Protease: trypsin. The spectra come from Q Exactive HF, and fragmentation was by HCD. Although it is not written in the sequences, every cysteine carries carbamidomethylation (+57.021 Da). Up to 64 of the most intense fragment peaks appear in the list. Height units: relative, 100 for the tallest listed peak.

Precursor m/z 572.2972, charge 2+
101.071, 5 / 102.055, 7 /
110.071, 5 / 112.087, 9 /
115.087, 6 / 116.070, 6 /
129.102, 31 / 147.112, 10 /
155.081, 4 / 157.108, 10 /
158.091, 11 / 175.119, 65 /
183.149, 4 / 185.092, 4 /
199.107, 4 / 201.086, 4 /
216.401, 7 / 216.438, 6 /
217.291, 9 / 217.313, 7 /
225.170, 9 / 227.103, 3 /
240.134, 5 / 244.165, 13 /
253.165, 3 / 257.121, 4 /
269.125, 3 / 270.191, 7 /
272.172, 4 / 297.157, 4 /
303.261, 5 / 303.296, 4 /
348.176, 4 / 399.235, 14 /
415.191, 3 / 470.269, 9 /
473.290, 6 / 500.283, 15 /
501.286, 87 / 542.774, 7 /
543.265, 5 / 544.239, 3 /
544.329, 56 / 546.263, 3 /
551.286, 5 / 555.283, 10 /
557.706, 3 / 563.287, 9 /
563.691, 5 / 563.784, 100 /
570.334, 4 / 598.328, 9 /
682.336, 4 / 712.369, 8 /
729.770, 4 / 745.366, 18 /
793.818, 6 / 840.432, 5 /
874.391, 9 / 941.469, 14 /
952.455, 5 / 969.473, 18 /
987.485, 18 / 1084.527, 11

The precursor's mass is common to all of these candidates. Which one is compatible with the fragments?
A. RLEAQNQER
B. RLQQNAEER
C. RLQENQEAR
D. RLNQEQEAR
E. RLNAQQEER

A fits best.

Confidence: 99%
Ion assignments: 101.071 = Q immonium | 102.055 = E immonium | 112.087 = R-17 immonium | 157.108 = y1-18 | 158.091 = y1-17 | 175.119 = y1 | 201.086 = internal EA | 253.165 = b2-17 | 270.191 = b2 | 348.176 = b6-17^2+ | 399.235 = b3 | 415.191 = y3-17 | 470.269 = b4 | 546.263 = y4 | 563.287 = prec-18^2+ | 563.784 = prec-17^2+ | 570.334 = a5 | 598.328 = b5 | 712.369 = b6 | 745.366 = y6 | 840.432 = b7 | 874.391 = y7 | 952.455 = b8-17 | 969.473 = b8 | 987.485 = y8